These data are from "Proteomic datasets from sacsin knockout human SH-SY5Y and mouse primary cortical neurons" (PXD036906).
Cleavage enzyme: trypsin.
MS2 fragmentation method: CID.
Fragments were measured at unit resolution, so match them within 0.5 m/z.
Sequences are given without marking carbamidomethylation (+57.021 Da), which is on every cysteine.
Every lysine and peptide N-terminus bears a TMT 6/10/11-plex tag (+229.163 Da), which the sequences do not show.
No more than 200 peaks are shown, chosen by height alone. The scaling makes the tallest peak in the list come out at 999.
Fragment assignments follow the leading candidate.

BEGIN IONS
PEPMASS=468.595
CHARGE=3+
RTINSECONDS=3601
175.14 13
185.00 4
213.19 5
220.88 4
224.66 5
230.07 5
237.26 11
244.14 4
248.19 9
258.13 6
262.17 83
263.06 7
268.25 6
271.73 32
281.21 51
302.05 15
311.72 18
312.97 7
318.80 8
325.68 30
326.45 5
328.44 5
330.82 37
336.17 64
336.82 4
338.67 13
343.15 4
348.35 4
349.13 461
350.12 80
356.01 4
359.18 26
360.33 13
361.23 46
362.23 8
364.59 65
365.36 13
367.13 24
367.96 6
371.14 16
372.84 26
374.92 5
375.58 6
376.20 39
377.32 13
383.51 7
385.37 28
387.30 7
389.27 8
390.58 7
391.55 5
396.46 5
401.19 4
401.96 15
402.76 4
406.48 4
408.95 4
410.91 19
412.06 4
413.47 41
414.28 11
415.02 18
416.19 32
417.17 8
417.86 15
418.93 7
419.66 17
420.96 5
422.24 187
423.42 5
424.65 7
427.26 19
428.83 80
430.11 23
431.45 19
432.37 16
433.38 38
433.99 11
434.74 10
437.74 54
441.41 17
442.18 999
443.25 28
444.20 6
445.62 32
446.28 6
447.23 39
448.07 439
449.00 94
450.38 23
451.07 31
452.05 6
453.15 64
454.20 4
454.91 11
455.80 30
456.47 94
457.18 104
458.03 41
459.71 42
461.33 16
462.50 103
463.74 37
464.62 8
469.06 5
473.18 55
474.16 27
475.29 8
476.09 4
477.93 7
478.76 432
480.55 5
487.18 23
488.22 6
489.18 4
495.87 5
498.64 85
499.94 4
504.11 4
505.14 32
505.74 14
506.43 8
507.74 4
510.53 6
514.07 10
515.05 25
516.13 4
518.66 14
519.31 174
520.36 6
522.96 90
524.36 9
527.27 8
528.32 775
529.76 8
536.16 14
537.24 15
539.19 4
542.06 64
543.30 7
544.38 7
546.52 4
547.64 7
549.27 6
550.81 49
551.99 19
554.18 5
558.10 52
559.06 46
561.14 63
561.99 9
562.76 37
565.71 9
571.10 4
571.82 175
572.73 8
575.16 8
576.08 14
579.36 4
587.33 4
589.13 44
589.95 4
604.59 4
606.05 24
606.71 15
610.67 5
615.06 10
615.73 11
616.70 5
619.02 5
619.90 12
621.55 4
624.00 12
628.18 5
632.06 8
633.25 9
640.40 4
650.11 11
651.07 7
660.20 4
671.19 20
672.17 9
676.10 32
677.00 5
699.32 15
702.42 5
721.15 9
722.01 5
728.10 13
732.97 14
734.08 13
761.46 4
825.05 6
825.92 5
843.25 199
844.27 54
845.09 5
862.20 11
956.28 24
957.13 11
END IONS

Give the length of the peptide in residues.
Length: 11 residues.

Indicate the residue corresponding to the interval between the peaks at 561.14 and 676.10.
Gap of 114.96 observed, consistent with residue mass 115.03 for aspartate (D).

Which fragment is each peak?
262.17 = y2 +SR, 349.13 = y3 +S, 448.07 = y4 +V, 561.14 = y5 +L, 281.21 = y5^2+, 676.10 = y6 +D, 367.13 = y7^2+ +G, 542.06 = b3 +ALQ, 843.25 = b6 +EGD, 422.24 = b6^2+, 956.28 = b7 +L, 478.76 = b7^2+, 528.32 = b8^2+ +V, 571.82 = b9^2+ +S, 430.11 = y4-H2O, 519.31 = b8-H2O^2+, 462.50 = precursor-H2O^3+, 350.12 = y3 iso1, 449.00 = y4 iso1, 561.99 = y5 iso1, 677.00 = y6 iso1, 957.13 = b7 iso1

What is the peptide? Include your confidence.
ALQEGDLVSSR
How sure: 99%